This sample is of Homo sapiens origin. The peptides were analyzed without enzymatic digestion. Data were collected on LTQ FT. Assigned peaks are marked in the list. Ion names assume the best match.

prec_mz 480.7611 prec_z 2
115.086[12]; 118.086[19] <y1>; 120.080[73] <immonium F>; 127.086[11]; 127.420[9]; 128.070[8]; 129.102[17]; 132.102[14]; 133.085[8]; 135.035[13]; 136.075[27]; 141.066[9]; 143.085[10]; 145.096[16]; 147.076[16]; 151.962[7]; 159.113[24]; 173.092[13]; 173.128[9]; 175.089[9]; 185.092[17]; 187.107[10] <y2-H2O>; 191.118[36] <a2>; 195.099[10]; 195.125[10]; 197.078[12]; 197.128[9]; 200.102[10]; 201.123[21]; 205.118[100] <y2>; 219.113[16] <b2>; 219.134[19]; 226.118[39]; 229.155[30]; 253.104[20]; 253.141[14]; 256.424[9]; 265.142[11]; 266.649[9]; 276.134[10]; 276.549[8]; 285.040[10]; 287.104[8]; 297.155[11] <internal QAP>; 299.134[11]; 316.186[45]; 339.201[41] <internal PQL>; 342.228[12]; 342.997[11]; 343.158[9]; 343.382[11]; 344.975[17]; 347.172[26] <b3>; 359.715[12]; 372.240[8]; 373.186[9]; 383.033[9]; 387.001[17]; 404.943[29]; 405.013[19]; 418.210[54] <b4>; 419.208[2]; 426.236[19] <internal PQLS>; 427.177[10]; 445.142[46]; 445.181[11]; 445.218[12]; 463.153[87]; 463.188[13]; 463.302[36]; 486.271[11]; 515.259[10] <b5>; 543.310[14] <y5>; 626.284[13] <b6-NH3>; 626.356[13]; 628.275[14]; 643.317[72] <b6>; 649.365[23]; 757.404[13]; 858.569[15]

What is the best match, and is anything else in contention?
{"FAQAPQLSV": 0.99}

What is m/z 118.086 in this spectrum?
The signal at m/z 118.086 corresponds to y1, namely the last residue (V), charge 1+.

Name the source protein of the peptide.
Transcriptional repressor p66-beta (GATAD2B, Q8WXI9), residues 533 to 541.

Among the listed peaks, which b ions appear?
b2, b3, b4, b5 and b6.